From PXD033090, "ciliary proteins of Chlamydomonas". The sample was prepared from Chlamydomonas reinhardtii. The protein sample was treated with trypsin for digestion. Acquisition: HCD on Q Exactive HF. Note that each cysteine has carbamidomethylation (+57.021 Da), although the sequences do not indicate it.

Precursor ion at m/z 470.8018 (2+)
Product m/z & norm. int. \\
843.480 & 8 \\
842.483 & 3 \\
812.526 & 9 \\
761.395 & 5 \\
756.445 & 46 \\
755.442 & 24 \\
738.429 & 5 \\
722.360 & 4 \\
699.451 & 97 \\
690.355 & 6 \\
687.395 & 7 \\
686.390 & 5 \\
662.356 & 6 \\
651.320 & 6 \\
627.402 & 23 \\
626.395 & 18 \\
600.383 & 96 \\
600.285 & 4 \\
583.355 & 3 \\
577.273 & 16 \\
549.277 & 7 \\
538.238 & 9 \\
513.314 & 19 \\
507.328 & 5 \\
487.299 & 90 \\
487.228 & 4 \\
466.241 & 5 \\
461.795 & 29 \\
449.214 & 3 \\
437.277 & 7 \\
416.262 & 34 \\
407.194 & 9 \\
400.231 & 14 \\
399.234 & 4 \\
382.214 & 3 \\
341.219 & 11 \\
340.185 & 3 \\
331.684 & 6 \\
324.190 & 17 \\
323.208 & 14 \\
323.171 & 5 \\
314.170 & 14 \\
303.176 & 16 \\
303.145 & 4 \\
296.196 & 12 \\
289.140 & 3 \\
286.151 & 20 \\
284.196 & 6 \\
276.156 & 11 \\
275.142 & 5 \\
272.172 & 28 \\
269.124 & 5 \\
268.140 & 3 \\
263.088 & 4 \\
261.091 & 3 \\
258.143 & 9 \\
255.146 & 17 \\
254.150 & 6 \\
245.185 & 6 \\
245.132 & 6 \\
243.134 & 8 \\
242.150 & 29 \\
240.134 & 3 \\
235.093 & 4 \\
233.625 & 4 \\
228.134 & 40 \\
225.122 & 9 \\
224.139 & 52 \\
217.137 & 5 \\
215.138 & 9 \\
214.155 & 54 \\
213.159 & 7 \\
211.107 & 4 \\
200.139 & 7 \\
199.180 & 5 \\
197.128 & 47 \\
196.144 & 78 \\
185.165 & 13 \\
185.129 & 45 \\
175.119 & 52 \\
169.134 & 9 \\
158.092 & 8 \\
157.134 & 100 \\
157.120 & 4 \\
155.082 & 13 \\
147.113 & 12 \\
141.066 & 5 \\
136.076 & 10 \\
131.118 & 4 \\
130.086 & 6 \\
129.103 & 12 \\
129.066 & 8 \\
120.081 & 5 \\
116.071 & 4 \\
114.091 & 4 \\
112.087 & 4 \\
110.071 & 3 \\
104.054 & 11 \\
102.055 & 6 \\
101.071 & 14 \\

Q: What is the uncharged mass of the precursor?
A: Applying (m/z − 1.00728) × 2 yields 939.589 Da.

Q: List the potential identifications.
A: QLVLAIQR
Estimated probability: 99%

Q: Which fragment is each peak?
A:
* 157.134 = int LA-CO
* 699.451 = y6
* 600.383 = y5
* 487.299 = y4
* 214.155 = a2
* 224.139 = b2-H2O
* 175.119 = y1
* 185.129 = int LA
* 416.262 = y3
* 242.150 = b2
* 461.795 = precursor-H2O²⁺
* 286.151 = y2-NH3
* 324.190 = b3-NH3
* 303.176 = y2
* 101.071 = a1
* 323.208 = b3-H2O
* 185.165 = int LV-CO
* 341.219 = b3
* 225.122 = b2-NH3
* 158.092 = y1-NH3
* 437.277 = b4-NH3
* 213.159 = int LV
* 284.196 = int VLA
* 507.328 = b5-H2O
* 112.087 = imm R-NH3
* 399.234 = y3-NH3
* 583.355 = y5-NH3
Probably co-isolated: YREQLALMMEK [z=3] - y1 147.113, y2 276.156, y3 407.194, b3 449.214, y4 538.238, b4 577.273, y5 651.320, b5 690.355, y6 722.360, b6 761.395